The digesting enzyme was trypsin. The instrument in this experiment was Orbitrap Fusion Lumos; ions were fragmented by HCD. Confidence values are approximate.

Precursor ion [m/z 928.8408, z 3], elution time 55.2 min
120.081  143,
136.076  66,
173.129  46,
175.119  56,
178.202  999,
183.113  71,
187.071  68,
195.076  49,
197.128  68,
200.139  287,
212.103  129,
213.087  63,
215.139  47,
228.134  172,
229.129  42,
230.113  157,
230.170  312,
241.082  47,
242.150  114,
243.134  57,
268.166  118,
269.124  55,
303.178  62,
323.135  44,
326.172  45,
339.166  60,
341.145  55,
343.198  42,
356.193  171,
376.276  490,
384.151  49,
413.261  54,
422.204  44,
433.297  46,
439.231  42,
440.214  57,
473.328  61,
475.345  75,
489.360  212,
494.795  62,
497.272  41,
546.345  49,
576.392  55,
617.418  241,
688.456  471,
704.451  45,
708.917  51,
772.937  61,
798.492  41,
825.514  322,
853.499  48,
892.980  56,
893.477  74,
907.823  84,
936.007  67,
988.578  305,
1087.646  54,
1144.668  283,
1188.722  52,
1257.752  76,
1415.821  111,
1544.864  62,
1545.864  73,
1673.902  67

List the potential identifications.
NLQTQLTALQEEGTLGVYHAQLK[TMT6plex] (confidence 0.99)

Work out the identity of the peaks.
136.08 = immonium Y, 187.07 = internal EG, 197.13 = internal LT-H2O, 200.14 = a2, 212.10 = internal QT-H2O, 215.14 = internal LT, 228.13 = b2, 230.11 = internal QT, 230.17 = whole tag, 242.15 = internal LQ, 339.17 = b3-NH3, 343.20 = internal LQT, 356.19 = b3, 376.28 = y1, 413.26 = y5++, 439.23 = b4-H2O, 440.21 = b4-NH3, 489.36 = y2, 494.80 = y6++, 617.42 = y3, 688.46 = y4, 772.94 = y12++, 825.51 = y5, 892.98 = y14-NH3++, 893.48 = y14-NH3++ iso1, 988.58 = y6, 1087.65 = y7, 1144.67 = y8, 1257.75 = y9, 1415.82 = y11, 1544.86 = y12, 1545.86 = y12 iso1, 1673.90 = y13

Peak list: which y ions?
y1, y2, y3, y4, y5, y6, y7, y8, y9, y11, y12 and y13.

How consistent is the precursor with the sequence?
Calc. m/z 928.8413, error -0.5 ppm.

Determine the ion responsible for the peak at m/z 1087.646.
For m/z 1087.646, the assignment is y7: the last 7 residues (VYHAQLK), charge 1+.